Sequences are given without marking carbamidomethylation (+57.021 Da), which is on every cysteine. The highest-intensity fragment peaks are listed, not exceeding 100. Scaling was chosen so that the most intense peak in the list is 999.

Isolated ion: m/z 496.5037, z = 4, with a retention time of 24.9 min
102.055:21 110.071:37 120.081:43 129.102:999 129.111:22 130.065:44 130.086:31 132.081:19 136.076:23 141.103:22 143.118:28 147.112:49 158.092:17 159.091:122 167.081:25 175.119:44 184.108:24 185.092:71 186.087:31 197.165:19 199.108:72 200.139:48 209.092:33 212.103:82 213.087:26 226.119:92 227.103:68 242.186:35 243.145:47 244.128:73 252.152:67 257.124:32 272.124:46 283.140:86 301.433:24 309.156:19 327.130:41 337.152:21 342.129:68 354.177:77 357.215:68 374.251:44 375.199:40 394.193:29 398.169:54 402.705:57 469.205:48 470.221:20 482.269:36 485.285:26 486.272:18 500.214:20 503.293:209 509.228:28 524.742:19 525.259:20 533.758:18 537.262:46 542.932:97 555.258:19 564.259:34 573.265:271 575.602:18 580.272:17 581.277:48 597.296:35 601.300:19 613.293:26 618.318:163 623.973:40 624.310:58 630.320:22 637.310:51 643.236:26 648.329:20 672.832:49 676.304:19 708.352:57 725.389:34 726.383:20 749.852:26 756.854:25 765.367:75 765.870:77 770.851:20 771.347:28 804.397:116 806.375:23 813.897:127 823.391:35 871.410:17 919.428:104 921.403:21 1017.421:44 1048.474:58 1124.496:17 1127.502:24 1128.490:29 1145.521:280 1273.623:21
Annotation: 102.055 E immonium; 129.102 y1-H2O; 130.086 y1-NH3; 147.112 y1; 158.092 int. NA-CO; 159.091 W immonium; 184.108 int. PN-CO; 185.092 int. DP-CO; 186.087 int. NA; 199.108 int. PE-CO; 200.139 y2-H2O; 209.092 int. PE-H2O; 212.103 int. PN; 213.087 int. DP; 227.103 int. PE; 242.186 b2; 243.145 y4-H2O 2+; 244.128 int. KD; 252.152 y4 2+; 257.124 int. NAA; 283.140 int. PNA; 327.130 int. DPN; 342.129 int. PED; 354.177 int. PNAA; 357.215 b3; 374.251 y3; 394.193 y6-NH3 2+; 398.169 int. DPNA; 402.705 y6 2+; 470.221 int. KPED; 482.269 int. PNAAK; 485.285 y4-H2O; 486.272 y4-NH3; 503.293 y4; 524.742 y8 2+; 537.262 b14 3+; 542.932 y14 3+; 564.259 y9-H2O 2+; 573.265 y9 2+; 581.277 y15 3+; 601.300 y5-NH3; 618.318 y5; 623.973 y16 3+; 624.310 y16 3+ isotope; 637.310 y10 2+; 643.236 int. PEDWD; 672.832 y11 2+; 708.352 y12 2+; 756.854 y13-NH3 2+; 765.367 y13 2+; 765.870 y13 2+ isotope; 804.397 y6; 813.897 y14 2+; 871.410 y15 2+; 919.428 y7; 1048.474 y8; 1127.502 y9-H2O; 1128.490 y9-NH3; 1145.521 y9; 1273.623 y10
ID: IKDPNAAKPEDWDERAK [99%]
Molecular formula: C86H135N25O29
Calculated mass: 1981.9858 Da
Intensity explained: 80%
Backbone bonds with an ion: 15 of 16
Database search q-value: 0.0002

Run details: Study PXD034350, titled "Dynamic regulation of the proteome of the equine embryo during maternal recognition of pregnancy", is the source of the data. The biological material was derived from Equus caballus. Experimental condition: material: embryo (conceptus). Digested with trypsin. Fragmentation was carried out by HCD, with Q Exactive HF as the instrument.